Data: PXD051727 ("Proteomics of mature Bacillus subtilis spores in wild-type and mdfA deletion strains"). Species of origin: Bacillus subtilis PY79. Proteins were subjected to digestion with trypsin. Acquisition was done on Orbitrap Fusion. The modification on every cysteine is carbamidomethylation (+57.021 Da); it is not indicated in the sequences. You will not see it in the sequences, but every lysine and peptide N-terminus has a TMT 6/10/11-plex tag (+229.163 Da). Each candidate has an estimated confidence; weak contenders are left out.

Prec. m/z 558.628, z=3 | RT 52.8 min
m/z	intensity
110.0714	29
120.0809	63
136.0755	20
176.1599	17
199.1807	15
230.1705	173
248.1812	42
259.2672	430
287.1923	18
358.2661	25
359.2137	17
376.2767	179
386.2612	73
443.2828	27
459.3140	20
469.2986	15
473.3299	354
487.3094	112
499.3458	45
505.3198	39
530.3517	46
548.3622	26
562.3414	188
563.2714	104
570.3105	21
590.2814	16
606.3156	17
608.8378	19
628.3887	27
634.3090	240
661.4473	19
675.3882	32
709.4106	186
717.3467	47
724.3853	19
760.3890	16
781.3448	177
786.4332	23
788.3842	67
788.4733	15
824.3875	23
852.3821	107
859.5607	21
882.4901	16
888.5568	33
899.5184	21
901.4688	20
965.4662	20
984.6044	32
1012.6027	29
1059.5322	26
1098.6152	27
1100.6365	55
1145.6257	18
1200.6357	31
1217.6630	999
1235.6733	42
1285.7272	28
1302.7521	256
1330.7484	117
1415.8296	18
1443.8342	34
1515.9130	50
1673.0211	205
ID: EM(ox)GAM(ox)ALFGEK
Reliability: firm, 99%
Modified residues: oxidation on M2 and oxidation on M5
Elemental formula: C67[13C]8H122N14[15N]2O22S2
Intensity explained: 35%
Bond coverage: 9 of 10
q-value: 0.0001
From protein: Alanine--tRNA ligase (alaS, O34526)
Location: 640-650
Taxon: Bacillus subtilis
Order not shown by the fragments: M2-G3
What each peak is:
- 634.3090: b4
- 562.3414: y3
- 709.4106: y4
- 376.2767: y1
- 781.3448: b5
- 230.1705: cleaved tag
- 487.3094: y2-18
- 852.3821: b6
- 563.2714: b3
- 788.3842: b6-64
- 120.0809: F immonium
- 717.3467: b5-64
- 505.3198: y2
- 358.2661: y1-18
- 824.3875: a6
- 570.3105: b4-64
- 965.4662: b7
- 901.4688: b7-64
- 359.2137: b1
- 606.3156: a4